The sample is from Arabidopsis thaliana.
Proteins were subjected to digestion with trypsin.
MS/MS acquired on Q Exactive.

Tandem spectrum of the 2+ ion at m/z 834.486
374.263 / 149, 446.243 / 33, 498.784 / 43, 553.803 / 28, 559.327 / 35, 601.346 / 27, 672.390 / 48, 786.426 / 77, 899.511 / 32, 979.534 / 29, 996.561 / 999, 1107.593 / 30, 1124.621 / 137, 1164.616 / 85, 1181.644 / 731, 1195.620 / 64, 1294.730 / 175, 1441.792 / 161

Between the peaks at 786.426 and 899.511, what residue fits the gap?
The gap amounts to 113.085; the matching residue is leucine or isoleucine (L/I) at residue mass 113.084.

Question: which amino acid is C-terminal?
Arginine [R].

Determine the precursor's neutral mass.
From (m/z − 1.00728) × 2 we get 1666.957 Da.

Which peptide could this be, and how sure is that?
IIFIGQPINAQVAQR (prob. 0.99)

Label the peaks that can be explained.
601.346 y5+
672.390 y6+
786.426 y7+
899.511 y8+
996.561 y9+
498.784 y9++
1124.621 y10+
1181.644 y11+
1441.792 y13+
979.534 y9-NH3+
1107.593 y10-NH3+
1164.616 y11-NH3+
446.243 int. FIGQ

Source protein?
ATP-dependent Clp protease proteolytic subunit 6, chloroplastic (CLPP6, Q9SAA2), residues 106 to 120 (other genes whose proteins hold it: 2).

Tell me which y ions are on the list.
y5, y6, y7, y8, y9, y10, y11 and y13.